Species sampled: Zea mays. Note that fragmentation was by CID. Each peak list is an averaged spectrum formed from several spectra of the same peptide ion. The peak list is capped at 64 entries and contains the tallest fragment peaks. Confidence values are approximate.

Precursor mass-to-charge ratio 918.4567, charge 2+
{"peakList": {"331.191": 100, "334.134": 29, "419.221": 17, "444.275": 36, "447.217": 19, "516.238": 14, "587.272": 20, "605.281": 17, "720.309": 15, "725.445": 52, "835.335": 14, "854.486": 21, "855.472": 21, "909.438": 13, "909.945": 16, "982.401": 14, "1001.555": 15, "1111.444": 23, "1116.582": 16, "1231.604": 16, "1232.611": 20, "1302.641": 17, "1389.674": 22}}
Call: AN(deam)FLSADDFEPALIPSK, 0.99
Modified residues: deamidation on N2; Molecular formula: C84H126N18O28
Assigned peaks: y3+ = 331.19, b3+ = 334.13, a4+ = 419.22, y4+ = 444.28, b4+ = 447.22, b5-H2O+ = 516.24, b6-H2O+ = 587.27, b6+ = 605.28, b7+ = 720.31, y7+ = 725.45, b8+ = 835.34, y8+ = 854.49, prec-H2O++ = 909.44, prec-H2O++ isotope = 909.95, b9+ = 982.40, y9+ = 1001.56, b10+ = 1111.44, y10+ = 1116.58, y11+ = 1231.60, y11+ isotope = 1232.61, y12+ = 1302.64, y13+ = 1389.67